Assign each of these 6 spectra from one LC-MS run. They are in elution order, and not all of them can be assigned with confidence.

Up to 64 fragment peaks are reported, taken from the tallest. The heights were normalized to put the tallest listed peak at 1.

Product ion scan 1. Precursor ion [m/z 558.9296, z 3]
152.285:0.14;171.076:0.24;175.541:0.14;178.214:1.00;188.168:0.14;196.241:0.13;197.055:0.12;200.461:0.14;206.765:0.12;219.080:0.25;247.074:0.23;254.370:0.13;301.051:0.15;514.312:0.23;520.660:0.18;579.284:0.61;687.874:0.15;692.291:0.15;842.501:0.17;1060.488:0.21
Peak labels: 579.284 y(9)++, 219.080 a(2), 247.074 b(2), 514.312 y(3), 1060.488 y(8)
Interpretation: DMASLPSESNEPK[GG]R
How sure: 90%
Backbone bonds with an ion: 4 of 13 | Stretches of unproven order: D1-M2, A3-L5, S7-E11, P12-R14

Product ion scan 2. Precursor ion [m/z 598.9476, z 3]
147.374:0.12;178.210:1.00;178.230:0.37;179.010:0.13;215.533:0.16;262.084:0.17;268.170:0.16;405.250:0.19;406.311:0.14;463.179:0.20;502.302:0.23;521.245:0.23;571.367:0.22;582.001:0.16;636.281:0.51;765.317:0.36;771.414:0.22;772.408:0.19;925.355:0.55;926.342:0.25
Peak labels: 925.355 y(7), 636.281 y(5), 765.317 y(6), 521.245 y(4), 771.414 b(6), 463.179 y(7)++
Interpretation: AK[GG]WTIGVC[Carbamidomethyl]EDSVC[Carbamidomethyl]R
How sure: 90%
Backbone bonds with an ion: 5 of 13 | Stretches of unproven order: A1-G6, S11-R14

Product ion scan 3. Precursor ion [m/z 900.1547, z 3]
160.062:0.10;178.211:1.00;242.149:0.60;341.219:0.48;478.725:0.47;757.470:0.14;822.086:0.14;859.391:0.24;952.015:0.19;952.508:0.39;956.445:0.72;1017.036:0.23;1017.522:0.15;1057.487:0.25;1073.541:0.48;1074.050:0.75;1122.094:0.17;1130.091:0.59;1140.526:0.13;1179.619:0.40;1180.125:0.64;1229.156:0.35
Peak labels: 1074.050 y(19)++ 13C, 1180.125 y(21)++ 13C, 242.149 b(2), 1130.091 y(20)++, 1073.541 y(19)++, 341.219 b(3), 1179.619 y(21)++, 1229.156 y(22)++, 952.015 y(17)++, 757.470 y(6)
Interpretation: LQVVLNESNADTYAGRPLPSK[GG]AIK
How sure: 80%
Next best: LQVVLNESNADTYAGRPLPSKAIK[GG] (prob. 5%)
These differ only in where the modification sits.

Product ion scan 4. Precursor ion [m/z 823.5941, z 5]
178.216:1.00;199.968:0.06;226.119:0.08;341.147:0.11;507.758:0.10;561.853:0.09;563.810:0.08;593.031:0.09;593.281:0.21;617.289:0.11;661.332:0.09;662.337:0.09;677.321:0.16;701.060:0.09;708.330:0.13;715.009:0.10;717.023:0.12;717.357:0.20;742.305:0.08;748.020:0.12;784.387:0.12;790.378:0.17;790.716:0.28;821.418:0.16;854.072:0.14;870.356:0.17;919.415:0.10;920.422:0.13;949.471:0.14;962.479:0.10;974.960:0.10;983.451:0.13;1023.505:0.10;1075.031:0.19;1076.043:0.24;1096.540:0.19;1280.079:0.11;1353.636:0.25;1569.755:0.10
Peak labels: 1353.636 y(11), 717.357 y(18)+++ 13C, 1075.031 y(18)++, 1096.540 b(9), 677.321 y(11)++, 821.418 b(7), 949.471 b(8), 983.451 b(17)++, 708.330 b(6), 784.387 y(13)++, 717.023 y(18)+++, 341.147 int. PQD, 962.479 y(16)++, 919.415 b(16)++, 507.758 y(8)-H2O++, 661.332 y(6)
Interpretation: LEHDVNIQFPDKDDGNQPQDQITITGYEK[GG]NTEAAR
How sure: 90%
Backbone bonds with an ion: 10 of 34 | Stretches of unproven order: L1-N6, P10-N16, P18-Q19, D20-I22, T23-I24, T25-K29, N30-R35

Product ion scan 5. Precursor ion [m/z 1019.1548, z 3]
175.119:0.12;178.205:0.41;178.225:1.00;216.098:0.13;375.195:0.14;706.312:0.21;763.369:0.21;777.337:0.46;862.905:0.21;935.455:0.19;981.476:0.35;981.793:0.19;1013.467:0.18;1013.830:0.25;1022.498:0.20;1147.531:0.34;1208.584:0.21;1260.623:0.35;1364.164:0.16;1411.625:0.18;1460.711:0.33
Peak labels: 777.337 y(7), 1260.623 y(10), 1147.531 y(9), 1460.711 y(12), 706.312 b(12)++, 862.905 b(15)++, 1022.498 b(9)-NH3, 1013.467 precursor-NH3+++, 1411.625 b(12), 375.195 y(3), 175.119 y(1)
Interpretation: EDVRPEEIADQELAEALQK[GG]SAEDAER
How sure: 90%
Backbone bonds with an ion: 8 of 25 | Stretches of unproven order: E1-E12, L13-A14, Q18-K19, S20-D23, A24-E25

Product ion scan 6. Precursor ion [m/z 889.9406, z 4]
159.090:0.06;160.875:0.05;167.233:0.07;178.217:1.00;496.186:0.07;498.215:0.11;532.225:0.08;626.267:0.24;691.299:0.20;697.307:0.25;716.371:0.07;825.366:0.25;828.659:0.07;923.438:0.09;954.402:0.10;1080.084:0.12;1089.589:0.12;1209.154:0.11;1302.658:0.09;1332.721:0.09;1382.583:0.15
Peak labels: 697.307 y(5), 825.366 y(6), 626.267 y(4), 691.299 y(12)++, 1080.084 b(18)-NH3++, 498.215 y(3), 1209.154 b(21)++, 954.402 y(7), 532.225 b(5)
Interpretation: TSEVDLAK[GG]PLVKFIQQTYPSGGEEQAQYC[Carbamidomethyl]R
How sure: 45%
Next best: TSEVDLAKPLVK[GG]FIQQTYPSGGEEQAQYC[Carbamidomethyl]R (prob. 45%)
These differ only in where the modification sits.

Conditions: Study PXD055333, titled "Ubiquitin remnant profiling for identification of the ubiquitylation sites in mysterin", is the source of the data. The sample derives from Homo sapiens. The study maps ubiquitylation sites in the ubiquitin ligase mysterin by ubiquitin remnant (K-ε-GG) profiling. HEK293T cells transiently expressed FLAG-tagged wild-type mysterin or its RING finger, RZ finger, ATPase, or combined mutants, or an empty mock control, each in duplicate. Sample conditions: strain: HEK293T; material: cells; genotype: mysterin RING finger and ATPase mutant (H4014N/K2426A/K2775A) overexpression; extract: K-ε-GG ubiquitin remnant peptide enrichment. Protein cleavage by trypsin. Instrument and fragmentation method: Orbitrap Fusion Lumos, HCD.